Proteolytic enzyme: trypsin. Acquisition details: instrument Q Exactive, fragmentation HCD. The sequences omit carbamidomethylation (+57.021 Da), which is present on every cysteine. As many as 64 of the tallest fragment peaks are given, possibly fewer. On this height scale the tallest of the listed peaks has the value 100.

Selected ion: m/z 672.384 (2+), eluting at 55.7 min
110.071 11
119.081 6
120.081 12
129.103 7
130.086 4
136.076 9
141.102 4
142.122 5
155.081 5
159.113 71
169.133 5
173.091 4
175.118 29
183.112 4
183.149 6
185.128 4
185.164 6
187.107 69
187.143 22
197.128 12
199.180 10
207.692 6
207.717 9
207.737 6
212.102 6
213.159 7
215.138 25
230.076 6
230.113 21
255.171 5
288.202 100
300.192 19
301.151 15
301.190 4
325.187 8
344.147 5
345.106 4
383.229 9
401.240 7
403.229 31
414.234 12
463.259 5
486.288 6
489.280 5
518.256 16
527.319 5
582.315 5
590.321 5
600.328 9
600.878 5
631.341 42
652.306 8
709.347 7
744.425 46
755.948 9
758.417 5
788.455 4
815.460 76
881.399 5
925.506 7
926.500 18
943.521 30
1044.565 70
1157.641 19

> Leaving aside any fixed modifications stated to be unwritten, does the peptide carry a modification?
Yes, the peptide is modified: deamidation on N9.

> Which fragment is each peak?
- 175.12: y1
- 288.20: y2
- 403.23: y3
- 518.26: y4
- 631.34: y5
- 744.43: y6
- 815.46: y7
- 943.52: y8
- 1044.57: y9
- 1157.64: y10
- 187.11: b2
- 300.19: b3
- 401.24: b4
- 600.33: b6
- 925.51: y8-H2O
- 926.50: y8-NH3
- 463.26: y8-H2O²⁺
- 383.23: b4-H2O
- 159.11: a2
- 185.13: int AI
- 185.16: int VI-CO
- 187.14: int IT-CO
- 197.13: int IT-H2O
- 212.10: int TQ-H2O
- 213.16: int VI
- 215.14: int IT
- 230.11: int TQ
- 301.15: int TQA
- 344.15: int IN[+0.9840]D
- 414.23: int ITQA

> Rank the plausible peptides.
- SVITQAIIN[+0.9840]DLR | 0.99

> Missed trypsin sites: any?
No, none.

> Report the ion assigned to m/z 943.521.
You are looking at y8 at m/z 943.521, which corresponds to the last 8 residues (QAIINDLR), charge 1+.

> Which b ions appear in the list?
b2, b3, b4 and b6.